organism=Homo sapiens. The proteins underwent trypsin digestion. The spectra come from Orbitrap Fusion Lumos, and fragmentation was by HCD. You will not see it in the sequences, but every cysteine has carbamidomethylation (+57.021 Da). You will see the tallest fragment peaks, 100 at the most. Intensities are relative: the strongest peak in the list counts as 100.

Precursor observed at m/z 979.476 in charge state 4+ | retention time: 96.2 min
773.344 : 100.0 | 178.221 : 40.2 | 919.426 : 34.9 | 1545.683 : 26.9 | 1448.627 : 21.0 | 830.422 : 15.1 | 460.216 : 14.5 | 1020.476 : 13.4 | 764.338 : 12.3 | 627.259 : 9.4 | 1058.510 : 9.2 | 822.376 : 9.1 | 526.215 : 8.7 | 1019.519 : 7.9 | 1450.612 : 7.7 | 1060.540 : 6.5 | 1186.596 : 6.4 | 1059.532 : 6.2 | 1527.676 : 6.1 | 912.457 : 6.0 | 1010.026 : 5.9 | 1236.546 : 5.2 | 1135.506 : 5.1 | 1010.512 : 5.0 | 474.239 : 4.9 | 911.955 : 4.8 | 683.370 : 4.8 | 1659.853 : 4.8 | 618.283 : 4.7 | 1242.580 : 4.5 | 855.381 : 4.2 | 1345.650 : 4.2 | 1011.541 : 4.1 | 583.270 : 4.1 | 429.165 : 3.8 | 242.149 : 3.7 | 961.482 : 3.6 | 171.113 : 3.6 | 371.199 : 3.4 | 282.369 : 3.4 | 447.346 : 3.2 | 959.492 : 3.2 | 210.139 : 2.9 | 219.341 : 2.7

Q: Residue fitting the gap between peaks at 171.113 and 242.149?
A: The spacing comes out at 71.036. That corresponds to alanine (A), residue mass 71.037.

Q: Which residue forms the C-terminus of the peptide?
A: That is arginine (R).

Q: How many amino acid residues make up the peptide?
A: The peptide is 35 residues long.

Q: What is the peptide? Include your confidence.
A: GLAEALQM[+15.9949]EVKPYNVYITVAYPPDTDTPGFAEENR (99%)

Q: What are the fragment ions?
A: {"y14(2+)": 773.344, "y8": 919.426, "y14": 1545.683, "y13": 1448.627, "y8(2+)": 460.216, "y9": 1020.476, "y14-18(2+)": 764.338, "int(PPDTDT)": 627.259, "b10": 1058.510, "y7": 822.376, "int(PPDTD)": 526.215, "y14-18": 1527.676, "b16(2+)+i": 912.457, "b18-18(2+)": 1010.026, "y11": 1236.546, "y10": 1135.506, "b18-17(2+)": 1010.512, "b16(2+)": 911.955, "b7": 683.370, "b15": 1659.853, "y5": 618.283, "b3": 242.149, "b2": 171.113, "b17-18(2+)": 959.492}

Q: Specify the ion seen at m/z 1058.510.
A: The peak at m/z 1058.510 belongs to b10, i.e. the first 10 residues (GLAEALQMEV), charge 1+.

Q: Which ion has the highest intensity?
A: m/z: 773.344 | Ion: y14(2+) | Description: the last 14 residues (PPDTDTPGFAEENR), charge 2+